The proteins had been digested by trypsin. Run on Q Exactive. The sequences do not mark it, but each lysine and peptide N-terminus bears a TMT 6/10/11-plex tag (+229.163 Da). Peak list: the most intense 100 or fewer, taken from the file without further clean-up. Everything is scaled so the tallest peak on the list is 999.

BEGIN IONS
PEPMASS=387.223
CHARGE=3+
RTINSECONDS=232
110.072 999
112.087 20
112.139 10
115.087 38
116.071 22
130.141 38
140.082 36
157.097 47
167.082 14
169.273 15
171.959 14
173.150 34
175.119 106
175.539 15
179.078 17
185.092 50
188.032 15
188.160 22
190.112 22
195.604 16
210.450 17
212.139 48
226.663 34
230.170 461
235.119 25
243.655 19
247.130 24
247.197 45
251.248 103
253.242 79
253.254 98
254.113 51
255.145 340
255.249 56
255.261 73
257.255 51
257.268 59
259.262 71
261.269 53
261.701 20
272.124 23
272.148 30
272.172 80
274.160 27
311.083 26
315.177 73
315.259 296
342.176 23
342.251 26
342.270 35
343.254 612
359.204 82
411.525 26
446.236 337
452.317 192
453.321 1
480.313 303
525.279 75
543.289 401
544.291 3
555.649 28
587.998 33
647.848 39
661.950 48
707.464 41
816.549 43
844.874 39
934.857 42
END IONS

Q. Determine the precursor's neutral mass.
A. Multiplying (m/z − 1.00728) by 3 gives a neutral mass of 1158.647 Da.

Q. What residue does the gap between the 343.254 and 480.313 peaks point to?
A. Peak-to-peak difference 137.059; matches histidine (H), residue mass 137.059.

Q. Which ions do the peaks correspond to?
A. immonium H = 110.072, b1 = 343.254, cleaved tag = 230.170, y5 = 543.289, y2-17 = 255.145, y4 = 446.236, b2 = 480.313, a1 = 315.259, a2 = 452.317, y1 = 175.119, y3 = 359.204, y2 = 272.172, y5-18 = 525.279, PSS-18 internal = 254.113, PS internal = 185.092, PS-28 internal = 157.097, reporter ion = 130.141, y5^2 = 272.148, HP internal = 235.119, y3-17 = 342.176, PSS internal = 272.124, immonium R-17 = 112.087, PS-18 internal = 167.082, y5 13C = 544.291, a2 13C = 453.321

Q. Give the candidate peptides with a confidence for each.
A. IHHPSSPR
Probability correct: 0.99

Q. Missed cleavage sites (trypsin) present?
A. Missed cleavages: none.

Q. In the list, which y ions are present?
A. y1, y2, y3, y4 and y5.

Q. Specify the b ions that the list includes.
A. b1 and b2.

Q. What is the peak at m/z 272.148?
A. At m/z 272.148: y5^2, corresponding to the last 5 residues (PSSPR), charge 2+.